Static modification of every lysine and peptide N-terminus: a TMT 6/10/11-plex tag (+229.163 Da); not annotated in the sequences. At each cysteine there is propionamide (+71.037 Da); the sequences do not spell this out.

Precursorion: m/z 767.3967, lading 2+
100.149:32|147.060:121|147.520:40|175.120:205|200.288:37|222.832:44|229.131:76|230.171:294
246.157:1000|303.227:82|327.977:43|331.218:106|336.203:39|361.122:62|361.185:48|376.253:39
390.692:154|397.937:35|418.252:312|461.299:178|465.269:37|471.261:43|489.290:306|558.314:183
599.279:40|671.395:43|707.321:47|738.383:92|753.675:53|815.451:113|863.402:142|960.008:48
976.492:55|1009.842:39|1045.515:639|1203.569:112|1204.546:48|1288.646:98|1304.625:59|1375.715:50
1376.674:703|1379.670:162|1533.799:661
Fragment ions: 246.157 y(2), 1533.799 precursor, 1045.515 y(10), 418.252 b(2), 489.290 b(3), 230.171 cleaved tag, 175.120 y(1), 558.314 b(4), 461.299 a(3), 863.402 y(8), 815.451 b(7), 331.218 b(1), 1288.646 b(11), 303.227 a(1), 229.131 y(2)-NH3, 361.122 int. CAD, 976.492 y(9), 361.185 y(3), 671.395 b(5)
Likeliest peptide: TSAS[-18.0106]IGSLCADAR - fairly confident, 90%
Mods: dehydration on S4 | Intensity explained: 68% | Cleavages seen: 9 of 12 | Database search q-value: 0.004 | Precursor neutral mass: 1532.779 Da

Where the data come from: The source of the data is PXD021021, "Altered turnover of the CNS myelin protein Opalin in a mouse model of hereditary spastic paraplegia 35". The sample comes from Mus musculus. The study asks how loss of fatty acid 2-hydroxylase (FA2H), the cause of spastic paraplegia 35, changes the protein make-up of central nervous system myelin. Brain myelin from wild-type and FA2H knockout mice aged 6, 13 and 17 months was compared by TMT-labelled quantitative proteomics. Protease for the digest: trypsin. MS/MS acquired on LTQ Orbitrap Velos. Where isotope peaks gave a fragment's charge, it was converted to its singly charged m/z.